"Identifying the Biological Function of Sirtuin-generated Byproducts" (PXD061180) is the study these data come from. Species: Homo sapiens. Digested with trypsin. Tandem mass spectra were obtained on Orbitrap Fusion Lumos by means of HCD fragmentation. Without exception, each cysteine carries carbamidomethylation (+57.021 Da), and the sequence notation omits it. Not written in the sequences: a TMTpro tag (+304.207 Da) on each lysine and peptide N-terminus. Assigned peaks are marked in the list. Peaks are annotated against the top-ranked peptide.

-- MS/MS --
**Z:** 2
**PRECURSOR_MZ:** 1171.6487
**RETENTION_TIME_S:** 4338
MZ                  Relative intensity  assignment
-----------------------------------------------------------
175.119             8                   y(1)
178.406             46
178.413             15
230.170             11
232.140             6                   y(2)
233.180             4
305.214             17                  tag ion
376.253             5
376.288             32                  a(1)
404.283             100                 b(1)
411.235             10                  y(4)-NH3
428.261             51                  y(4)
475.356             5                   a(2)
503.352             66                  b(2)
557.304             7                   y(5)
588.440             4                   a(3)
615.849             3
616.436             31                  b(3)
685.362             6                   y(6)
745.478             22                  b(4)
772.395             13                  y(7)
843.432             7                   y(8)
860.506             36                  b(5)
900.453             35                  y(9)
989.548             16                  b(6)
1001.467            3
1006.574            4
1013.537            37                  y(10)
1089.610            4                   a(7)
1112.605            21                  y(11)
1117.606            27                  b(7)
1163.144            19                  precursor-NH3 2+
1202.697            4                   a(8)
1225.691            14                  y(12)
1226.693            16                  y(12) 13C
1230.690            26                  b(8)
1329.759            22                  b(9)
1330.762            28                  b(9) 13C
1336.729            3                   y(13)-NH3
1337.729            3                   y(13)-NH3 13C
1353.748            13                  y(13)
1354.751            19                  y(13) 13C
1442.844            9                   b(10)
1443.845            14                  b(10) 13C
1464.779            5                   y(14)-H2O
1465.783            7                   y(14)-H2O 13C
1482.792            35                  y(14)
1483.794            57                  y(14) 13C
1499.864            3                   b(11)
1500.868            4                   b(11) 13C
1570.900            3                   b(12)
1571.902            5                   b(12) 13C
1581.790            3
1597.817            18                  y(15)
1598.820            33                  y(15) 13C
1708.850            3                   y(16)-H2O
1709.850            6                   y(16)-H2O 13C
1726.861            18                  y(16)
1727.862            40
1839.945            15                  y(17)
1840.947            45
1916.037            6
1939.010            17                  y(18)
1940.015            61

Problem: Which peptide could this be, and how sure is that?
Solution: VVIEDEQLVLGASQEPVGR
Confidence: 0.99

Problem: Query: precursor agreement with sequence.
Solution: The calculated m/z comes out at 1171.6480, for an error of +0.6 ppm.

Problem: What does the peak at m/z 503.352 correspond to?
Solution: The identity of the m/z 503.352 peak is b(2): the first 2 residues (VV), charge 1+.